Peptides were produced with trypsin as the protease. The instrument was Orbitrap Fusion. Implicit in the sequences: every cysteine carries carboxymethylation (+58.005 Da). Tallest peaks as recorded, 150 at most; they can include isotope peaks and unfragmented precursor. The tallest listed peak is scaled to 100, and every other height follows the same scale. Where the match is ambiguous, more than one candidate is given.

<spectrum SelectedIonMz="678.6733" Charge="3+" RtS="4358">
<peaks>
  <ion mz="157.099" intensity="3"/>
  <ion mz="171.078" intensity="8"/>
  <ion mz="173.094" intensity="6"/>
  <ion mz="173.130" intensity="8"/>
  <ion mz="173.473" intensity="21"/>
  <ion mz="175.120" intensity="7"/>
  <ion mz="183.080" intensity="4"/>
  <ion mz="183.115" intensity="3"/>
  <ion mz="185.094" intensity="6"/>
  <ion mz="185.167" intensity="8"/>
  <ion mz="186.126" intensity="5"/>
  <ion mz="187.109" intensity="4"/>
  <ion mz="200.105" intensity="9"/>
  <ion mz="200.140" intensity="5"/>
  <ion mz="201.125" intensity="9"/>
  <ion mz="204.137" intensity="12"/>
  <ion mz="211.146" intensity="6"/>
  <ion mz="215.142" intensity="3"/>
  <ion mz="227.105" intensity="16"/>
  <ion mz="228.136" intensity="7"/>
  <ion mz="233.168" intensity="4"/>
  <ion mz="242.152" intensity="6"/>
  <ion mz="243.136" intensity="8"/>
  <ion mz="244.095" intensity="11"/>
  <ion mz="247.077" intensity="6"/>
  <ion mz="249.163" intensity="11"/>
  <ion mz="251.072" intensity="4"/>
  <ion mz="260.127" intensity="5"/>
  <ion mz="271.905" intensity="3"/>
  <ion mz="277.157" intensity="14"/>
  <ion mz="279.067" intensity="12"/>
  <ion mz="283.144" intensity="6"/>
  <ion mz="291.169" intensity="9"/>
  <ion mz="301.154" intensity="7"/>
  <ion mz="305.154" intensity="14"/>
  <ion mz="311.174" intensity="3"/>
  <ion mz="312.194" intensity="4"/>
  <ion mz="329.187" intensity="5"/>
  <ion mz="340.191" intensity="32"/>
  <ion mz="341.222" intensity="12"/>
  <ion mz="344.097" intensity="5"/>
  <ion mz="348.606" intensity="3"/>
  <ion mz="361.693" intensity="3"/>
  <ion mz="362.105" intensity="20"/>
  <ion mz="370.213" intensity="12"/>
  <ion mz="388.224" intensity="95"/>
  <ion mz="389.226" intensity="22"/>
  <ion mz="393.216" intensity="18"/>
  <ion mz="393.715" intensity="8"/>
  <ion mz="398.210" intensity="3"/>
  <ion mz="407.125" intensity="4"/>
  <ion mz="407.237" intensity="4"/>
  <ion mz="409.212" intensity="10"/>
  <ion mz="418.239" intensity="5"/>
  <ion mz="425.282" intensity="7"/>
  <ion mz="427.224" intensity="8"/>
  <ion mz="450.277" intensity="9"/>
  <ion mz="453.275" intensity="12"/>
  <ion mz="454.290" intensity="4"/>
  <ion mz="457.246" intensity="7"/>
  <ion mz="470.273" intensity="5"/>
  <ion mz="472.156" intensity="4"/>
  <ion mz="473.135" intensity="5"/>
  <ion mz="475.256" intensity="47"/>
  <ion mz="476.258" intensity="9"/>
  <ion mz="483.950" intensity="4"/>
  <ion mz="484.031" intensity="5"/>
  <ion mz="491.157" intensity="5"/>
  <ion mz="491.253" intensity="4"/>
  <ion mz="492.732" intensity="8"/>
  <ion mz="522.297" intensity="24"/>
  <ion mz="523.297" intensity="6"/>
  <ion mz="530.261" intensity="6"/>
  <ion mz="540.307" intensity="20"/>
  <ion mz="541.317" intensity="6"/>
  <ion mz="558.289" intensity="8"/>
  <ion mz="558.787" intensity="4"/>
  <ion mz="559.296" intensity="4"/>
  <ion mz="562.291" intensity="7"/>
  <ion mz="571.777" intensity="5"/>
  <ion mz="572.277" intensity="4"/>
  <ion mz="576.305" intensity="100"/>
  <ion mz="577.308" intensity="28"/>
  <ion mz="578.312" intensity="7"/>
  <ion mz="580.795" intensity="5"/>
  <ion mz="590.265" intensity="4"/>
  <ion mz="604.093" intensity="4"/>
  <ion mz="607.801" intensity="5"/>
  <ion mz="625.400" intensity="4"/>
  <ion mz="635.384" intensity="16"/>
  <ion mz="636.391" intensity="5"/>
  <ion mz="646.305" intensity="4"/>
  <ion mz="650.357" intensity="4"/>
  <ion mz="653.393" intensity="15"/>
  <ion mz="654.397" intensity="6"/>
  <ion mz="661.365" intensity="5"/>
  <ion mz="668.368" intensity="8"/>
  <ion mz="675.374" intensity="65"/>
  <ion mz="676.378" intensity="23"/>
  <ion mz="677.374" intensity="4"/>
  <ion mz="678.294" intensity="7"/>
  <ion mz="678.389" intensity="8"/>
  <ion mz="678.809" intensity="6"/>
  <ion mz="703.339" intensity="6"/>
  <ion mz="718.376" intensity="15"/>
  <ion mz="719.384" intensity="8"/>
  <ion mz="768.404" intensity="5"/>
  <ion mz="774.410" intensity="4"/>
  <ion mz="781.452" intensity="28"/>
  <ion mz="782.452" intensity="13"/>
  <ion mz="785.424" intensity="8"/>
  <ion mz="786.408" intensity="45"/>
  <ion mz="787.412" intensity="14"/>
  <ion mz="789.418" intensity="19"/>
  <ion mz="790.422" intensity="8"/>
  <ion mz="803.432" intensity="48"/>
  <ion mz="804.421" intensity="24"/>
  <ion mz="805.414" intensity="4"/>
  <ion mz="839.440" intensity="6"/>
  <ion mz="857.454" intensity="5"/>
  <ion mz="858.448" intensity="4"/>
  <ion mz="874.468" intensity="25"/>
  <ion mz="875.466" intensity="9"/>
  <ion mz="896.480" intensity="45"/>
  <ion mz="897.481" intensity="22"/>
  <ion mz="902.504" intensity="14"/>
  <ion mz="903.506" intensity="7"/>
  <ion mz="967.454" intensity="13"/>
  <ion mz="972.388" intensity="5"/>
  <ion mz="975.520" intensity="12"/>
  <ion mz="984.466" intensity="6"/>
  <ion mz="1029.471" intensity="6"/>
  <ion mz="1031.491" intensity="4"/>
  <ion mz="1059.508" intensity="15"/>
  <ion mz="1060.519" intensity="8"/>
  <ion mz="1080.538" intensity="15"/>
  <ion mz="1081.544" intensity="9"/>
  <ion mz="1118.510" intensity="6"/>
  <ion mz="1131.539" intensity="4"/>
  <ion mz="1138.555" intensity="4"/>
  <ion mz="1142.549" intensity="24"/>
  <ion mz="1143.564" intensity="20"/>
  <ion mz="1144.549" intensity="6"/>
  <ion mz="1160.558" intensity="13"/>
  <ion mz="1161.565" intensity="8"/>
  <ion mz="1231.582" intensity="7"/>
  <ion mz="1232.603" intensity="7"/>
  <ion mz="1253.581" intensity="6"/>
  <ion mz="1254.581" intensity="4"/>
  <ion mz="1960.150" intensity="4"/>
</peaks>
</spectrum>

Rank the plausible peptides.
IPEISIQDM[Dioxidation]TAQVTSPSGK
Assignment confidence: 0.90
Not ruled out: n/a

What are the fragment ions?
* 157.099 = internal SP-28
* 173.094 = internal TA
* 173.130 = internal IS-28
* 183.115 = internal IS-18
* 185.094 = internal SP
* 186.126 = y2-18
* 187.109 = y2-17
* 200.105 = internal AQ
* 200.140 = internal QV-28
* 201.125 = internal IS
* 204.137 = y2
* 211.146 = b2
* 215.142 = internal EI-28
* 227.105 = internal PE
* 228.136 = internal QV
* 242.152 = internal IQ
* 243.136 = internal EI
* 244.095 = internal QD
* 251.072 = internal DM[Dioxidation]-28
* 279.067 = internal DM[Dioxidation]
* 283.144 = internal TAQ-18
* 291.169 = y3
* 301.154 = internal TAQ
* 312.194 = a3
* 329.187 = y7-18^2
* 340.191 = b3
* 370.213 = y4-18
* 388.224 = y4
* 389.226 = y4 isotope
* 393.216 = y8-18^2
* 393.715 = y8-18^2 isotope
* 407.125 = internal QDM[Dioxidation]
* 425.282 = a4
* 427.224 = internal PEIS
* 453.275 = b4
* 457.246 = y5-18
* 475.256 = y5
* 476.258 = y5 isotope
* 522.297 = b5-18
* 523.297 = b5-18 isotope
* 540.307 = b5
* 558.289 = y6-18
* 559.296 = y6-18 isotope
* 576.305 = y6
* 577.308 = y6 isotope
* 578.312 = y6 2nd isotope
* 625.400 = a6
* 635.384 = b6-18
* 636.391 = b6-18 isotope
* 653.393 = b6
* 654.397 = b6 isotope
* 668.368 = internal PEISIQ
* 675.374 = y7
* 676.378 = y7 isotope
* 781.452 = b7
* 782.452 = b7 isotope
* 785.424 = y8-18
* 786.408 = y8-17
* 787.412 = y8-17 isotope
* 803.432 = y8
* 874.468 = y9
* 875.466 = y9 isotope
* 896.480 = b8
* 897.481 = b8 isotope
* 975.520 = y10
* 1059.508 = b9
* 1060.519 = b9 isotope
* 1138.555 = y11
* 1142.549 = b10-18
* 1160.558 = b10
* 1161.565 = b10 isotope
* 1253.581 = y12
* 1254.581 = y12 isotope

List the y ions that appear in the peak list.
y2, y3, y4, y5, y6, y7, y8, y9, y10, y11 and y12.